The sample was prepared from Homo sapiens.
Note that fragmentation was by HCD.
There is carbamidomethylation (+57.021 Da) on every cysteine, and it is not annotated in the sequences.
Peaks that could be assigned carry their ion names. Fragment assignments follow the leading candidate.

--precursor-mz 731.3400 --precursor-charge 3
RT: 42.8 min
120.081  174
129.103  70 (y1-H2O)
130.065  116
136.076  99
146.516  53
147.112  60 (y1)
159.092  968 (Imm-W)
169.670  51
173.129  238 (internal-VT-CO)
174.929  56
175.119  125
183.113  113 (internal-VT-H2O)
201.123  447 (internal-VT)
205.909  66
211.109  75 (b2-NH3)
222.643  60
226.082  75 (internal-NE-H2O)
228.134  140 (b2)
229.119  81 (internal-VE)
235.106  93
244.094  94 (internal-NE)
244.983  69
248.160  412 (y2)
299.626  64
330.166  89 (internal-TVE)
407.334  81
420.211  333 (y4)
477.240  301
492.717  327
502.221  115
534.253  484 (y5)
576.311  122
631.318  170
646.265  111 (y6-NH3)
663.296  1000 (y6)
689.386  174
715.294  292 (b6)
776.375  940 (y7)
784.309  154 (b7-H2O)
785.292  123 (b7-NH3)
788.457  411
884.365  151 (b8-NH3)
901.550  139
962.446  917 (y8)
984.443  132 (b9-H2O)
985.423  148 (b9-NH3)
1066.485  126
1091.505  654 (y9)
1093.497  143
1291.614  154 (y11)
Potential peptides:
1. LNEDNESVTVEWIENGDTK, 99%
Protein match: Kinesin-like protein KIF2A (KIF2A, O00139)
Residues: 32-50
Species: Homo sapiens
Measured neutral mass: 2190.998 Da